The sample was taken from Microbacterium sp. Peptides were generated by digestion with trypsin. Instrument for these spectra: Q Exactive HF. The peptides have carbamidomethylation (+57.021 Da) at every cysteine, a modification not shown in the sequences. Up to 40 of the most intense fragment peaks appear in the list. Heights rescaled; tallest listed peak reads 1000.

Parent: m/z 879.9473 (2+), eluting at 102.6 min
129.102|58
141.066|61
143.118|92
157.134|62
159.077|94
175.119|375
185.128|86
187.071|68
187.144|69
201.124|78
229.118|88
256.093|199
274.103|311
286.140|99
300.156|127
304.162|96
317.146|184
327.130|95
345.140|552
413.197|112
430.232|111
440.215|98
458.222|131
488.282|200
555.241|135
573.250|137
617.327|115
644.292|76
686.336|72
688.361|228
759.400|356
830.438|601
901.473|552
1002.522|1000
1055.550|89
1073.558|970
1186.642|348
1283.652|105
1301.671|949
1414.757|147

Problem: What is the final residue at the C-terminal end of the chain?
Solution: Arginine, symbol R.

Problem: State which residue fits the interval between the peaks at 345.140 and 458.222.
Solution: The match is leucine or isoleucine (L/I): gap 113.082, residue mass 113.084.

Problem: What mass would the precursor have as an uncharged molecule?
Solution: The neutral mass is 1757.880 Da, from (m/z − 1.00728) × 2.

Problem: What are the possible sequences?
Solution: GTDAIDLATAAAAEAIER (confident)

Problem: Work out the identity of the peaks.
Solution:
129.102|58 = none
141.066|61 = b2-H2O
143.118|92 = none
157.134|62 = internal-AI-CO
159.077|94 = b2
175.119|375 = y1
185.128|86 = internal-AI
187.071|68 = internal-DA
187.144|69 = none
201.124|78 = internal-ID-CO
229.118|88 = internal-ID
256.093|199 = b3-H2O
274.103|311 = b3
286.140|99 = none
300.156|127 = internal-DAI
304.162|96 = y2
317.146|184 = a4
327.130|95 = b4-H2O
345.140|552 = b4
413.197|112 = none
430.232|111 = a5
440.215|98 = b5-H2O
458.222|131 = b5
488.282|200 = y4
555.241|135 = b6-H2O
573.250|137 = b6
617.327|115 = y5
644.292|76 = none
686.336|72 = b7
688.361|228 = y6
759.400|356 = y7
830.438|601 = y8
901.473|552 = y9
1002.522|1000 = y10
1055.550|89 = y11-H2O
1073.558|970 = y11
1186.642|348 = y12
1283.652|105 = y13-H2O
1301.671|949 = y13
1414.757|147 = y14

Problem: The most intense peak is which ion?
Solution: The peak at m/z 1002.522 is the ion y10, which here means the last 10 residues (TAAAAEAIER), charge 1+.

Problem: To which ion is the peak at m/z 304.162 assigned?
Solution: The annotation at m/z 304.162 is y2, which stands for the last 2 residues (ER), charge 1+.

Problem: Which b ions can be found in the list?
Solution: b2, b3, b4, b5, b6 and b7.

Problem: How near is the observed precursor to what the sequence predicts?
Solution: Using the theoretical m/z of 879.9471, one obtains an error of +0.3 ppm.